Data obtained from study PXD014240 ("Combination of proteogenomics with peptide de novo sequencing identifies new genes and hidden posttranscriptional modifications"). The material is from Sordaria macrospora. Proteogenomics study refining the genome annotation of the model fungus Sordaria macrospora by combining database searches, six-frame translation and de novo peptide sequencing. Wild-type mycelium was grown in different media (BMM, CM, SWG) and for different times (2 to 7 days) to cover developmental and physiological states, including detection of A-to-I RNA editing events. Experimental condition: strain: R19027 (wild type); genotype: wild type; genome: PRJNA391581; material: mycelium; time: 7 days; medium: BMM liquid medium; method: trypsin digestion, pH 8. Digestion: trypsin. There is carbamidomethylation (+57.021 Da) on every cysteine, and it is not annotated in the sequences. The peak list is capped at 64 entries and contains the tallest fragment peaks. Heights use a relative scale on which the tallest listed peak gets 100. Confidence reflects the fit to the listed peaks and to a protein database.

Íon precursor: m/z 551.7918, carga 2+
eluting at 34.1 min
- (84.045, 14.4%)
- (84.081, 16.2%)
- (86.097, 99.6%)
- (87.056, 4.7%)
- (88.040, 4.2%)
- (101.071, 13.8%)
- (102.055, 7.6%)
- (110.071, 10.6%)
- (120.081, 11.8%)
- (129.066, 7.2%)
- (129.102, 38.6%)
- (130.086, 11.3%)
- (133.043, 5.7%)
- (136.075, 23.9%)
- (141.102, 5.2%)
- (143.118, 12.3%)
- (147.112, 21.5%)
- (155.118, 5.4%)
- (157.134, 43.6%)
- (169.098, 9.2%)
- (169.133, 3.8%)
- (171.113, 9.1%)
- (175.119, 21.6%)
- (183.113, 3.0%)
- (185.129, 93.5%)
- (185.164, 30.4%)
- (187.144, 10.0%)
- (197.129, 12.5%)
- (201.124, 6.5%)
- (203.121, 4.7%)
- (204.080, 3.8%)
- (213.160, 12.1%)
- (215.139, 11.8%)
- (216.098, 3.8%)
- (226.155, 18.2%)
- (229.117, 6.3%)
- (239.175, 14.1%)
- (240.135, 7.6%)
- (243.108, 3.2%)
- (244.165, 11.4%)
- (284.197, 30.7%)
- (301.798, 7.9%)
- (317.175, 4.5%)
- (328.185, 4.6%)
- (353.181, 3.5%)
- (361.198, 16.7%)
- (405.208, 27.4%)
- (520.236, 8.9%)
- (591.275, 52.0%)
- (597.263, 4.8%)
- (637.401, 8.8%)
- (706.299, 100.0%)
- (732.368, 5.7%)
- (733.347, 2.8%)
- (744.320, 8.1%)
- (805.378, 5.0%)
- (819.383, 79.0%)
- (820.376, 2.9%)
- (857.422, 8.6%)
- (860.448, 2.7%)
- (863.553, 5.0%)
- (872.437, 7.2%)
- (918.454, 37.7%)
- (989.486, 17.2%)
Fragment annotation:
175.12	y1+ +R
405.21	y3+ +TE
520.24	y4+ +D
591.28	y5+ +A
706.30	y6+ +D
819.38	y7+ +L
918.45	y8+ +V
989.49	y9+ +A
185.13	b2+ +LA
284.20	b3+ +V
157.13	a2+
143.12	int(AV-CO)
171.11	int(AV)
185.16	int(VL-CO)
201.12	int(LD-CO)
213.16	int(VL)
229.12	int(LD)
328.19	int(VLD)
84.05	imm E-H2O
86.10	imm L/I
88.04	imm D
102.06	imm E
Proposed sequence: LAVLDADTER [99%]
Formula: C46H79N13O18
Monoisotopic mass: 1101.5666 Da
Protein match: Prolyl 4-hydroxylase alpha subunit domain-containing protein (SMACR_07835, A0A8S8ZQ74)
Location: 190-199